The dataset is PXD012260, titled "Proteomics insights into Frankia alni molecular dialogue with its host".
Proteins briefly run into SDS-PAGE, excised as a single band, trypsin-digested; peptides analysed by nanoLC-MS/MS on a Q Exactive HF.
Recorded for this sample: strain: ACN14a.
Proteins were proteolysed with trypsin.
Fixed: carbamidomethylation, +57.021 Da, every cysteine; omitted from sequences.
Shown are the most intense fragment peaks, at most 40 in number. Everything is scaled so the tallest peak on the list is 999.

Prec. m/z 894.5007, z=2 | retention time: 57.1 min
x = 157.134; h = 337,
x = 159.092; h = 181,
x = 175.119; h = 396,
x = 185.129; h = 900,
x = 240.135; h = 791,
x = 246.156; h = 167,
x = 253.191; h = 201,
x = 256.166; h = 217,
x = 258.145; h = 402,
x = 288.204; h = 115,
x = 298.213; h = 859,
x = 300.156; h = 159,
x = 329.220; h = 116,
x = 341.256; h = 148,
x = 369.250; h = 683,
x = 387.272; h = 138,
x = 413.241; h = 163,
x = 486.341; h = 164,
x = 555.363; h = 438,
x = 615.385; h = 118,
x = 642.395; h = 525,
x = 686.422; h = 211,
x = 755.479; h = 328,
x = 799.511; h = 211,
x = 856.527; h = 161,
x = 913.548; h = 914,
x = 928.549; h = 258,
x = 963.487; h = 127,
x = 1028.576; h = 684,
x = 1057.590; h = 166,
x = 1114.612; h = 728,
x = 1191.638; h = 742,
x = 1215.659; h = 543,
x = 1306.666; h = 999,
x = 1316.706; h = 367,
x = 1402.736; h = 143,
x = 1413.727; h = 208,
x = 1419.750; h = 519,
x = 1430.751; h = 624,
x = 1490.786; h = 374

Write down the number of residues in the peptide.
Number of residues: 17.

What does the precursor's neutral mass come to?
Neutral mass = 2 × (m/z − 1.00728) = 1786.987 Da.

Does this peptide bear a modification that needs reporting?
Nope.

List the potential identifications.
ALIALDYDGTLSPIVAR
Confidence: very strong

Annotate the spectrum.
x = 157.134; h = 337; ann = a2,
x = 159.092; h = 181; ann = unknown,
x = 175.119; h = 396; ann = y1,
x = 185.129; h = 900; ann = b2,
x = 240.135; h = 791; ann = unknown,
x = 246.156; h = 167; ann = y2,
x = 253.191; h = 201; ann = unknown,
x = 256.166; h = 217; ann = unknown,
x = 258.145; h = 402; ann = unknown,
x = 288.204; h = 115; ann = unknown,
x = 298.213; h = 859; ann = b3,
x = 300.156; h = 159; ann = int ALD,
x = 329.220; h = 116; ann = unknown,
x = 341.256; h = 148; ann = a4,
x = 369.250; h = 683; ann = b4,
x = 387.272; h = 138; ann = unknown,
x = 413.241; h = 163; ann = int IALD,
x = 486.341; h = 164; ann = unknown,
x = 555.363; h = 438; ann = y5,
x = 615.385; h = 118; ann = unknown,
x = 642.395; h = 525; ann = y6,
x = 686.422; h = 211; ann = unknown,
x = 755.479; h = 328; ann = y7,
x = 799.511; h = 211; ann = unknown,
x = 856.527; h = 161; ann = y8,
x = 913.548; h = 914; ann = y9,
x = 928.549; h = 258; ann = unknown,
x = 963.487; h = 127; ann = unknown,
x = 1028.576; h = 684; ann = y10,
x = 1057.590; h = 166; ann = unknown,
x = 1114.612; h = 728; ann = unknown,
x = 1191.638; h = 742; ann = y11,
x = 1215.659; h = 543; ann = unknown,
x = 1306.666; h = 999; ann = y12,
x = 1316.706; h = 367; ann = unknown,
x = 1402.736; h = 143; ann = y13-NH3,
x = 1413.727; h = 208; ann = unknown,
x = 1419.750; h = 519; ann = y13,
x = 1430.751; h = 624; ann = unknown,
x = 1490.786; h = 374; ann = y14

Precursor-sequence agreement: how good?
The error is +2.2 ppm, given a calculated m/z of 894.4987.